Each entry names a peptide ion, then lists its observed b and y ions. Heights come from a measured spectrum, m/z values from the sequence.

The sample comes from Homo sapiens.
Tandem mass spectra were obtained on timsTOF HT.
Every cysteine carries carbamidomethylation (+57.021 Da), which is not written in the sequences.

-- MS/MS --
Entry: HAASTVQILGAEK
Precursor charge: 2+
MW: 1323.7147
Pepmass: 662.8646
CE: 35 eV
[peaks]
280.140[33] (b3)
404.214[52] (y4)
468.220[22] (b5)
517.298[52] (y5)
567.289[100] (b6)
695.347[55] (b7)
808.431[34] (b8)
857.509[47] (y8)
921.515[24] (b9)
958.557[30] (y9)
978.537[39] (b10)
1049.574[45] (b11)
1116.626[19] (y11)

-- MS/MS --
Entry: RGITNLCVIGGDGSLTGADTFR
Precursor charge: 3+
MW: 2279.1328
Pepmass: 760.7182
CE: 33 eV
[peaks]
271.656[17] (b5^2+)
328.198[95] (b6^2+)
408.213[87] (b7^2+)
538.262[58] (y4)
570.270[62] (y11^2+)
571.311[67] (b11^2+)
628.824[73] (b12^2+)
655.389[36] (b6)
666.321[36] (y6)
683.833[100] (y14^2+)
767.368[47] (y7)
807.917[56] (b16^2+)
813.383[54] (y16^2+)
815.419[26] (b7)
880.452[93] (y8)
914.488[65] (b8)
967.484[52] (y9)
1024.506[90] (y10)
1027.572[67] (b9)
1084.593[31] (b10)
1196.554[29] (y12)
1253.576[34] (y13)

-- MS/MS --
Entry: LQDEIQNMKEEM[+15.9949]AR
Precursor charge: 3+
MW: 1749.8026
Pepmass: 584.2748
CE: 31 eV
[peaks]
393.191[100] (y3)
455.710[60] (y7^2+)
486.219[51] (b4)
576.760[58] (y9^2+)
633.302[66] (y10^2+)
651.277[18] (y5)
697.824[27] (y11^2+)
755.337[57] (y12^2+)
779.372[28] (y6)
788.853[75] (b13^2+)
819.367[60] (y13^2+)
1024.455[60] (y8)
1152.514[22] (y9)

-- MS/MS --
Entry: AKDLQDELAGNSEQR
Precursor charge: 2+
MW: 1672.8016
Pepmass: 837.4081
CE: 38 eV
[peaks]
315.166[44] (b3)
428.250[32] (b4)
519.252[60] (y4)
671.336[40] (b6)
690.317[100] (y6)
761.354[58] (y7)
874.438[32] (y8)
913.463[40] (b8)
1118.507[61] (y10)
1242.596[42] (b12)
1246.566[73] (y11)

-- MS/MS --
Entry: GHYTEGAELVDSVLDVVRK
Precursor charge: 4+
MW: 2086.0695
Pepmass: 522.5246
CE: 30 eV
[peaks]
358.151[87] (b3)
402.282[31] (y3)
501.351[72] (y4)
515.798[87] (y9^2+)
565.332[36] (y10^2+)
616.378[42] (y5)
621.874[45] (y11^2+)
645.263[41] (b6)
686.396[67] (y12^2+)
716.300[100] (b7)
729.462[32] (y6)
845.342[24] (b8)
915.562[24] (y8)
958.427[22] (b9)
1129.658[83] (y10)

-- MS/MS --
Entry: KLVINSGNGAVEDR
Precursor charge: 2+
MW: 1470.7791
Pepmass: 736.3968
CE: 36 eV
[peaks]
341.255[100] (b3)
454.339[33] (b4)
817.380[39] (y8)
904.412[43] (y9)
954.537[30] (b10)
1018.455[47] (y10)
1131.539[37] (y11)
1230.607[42] (y12)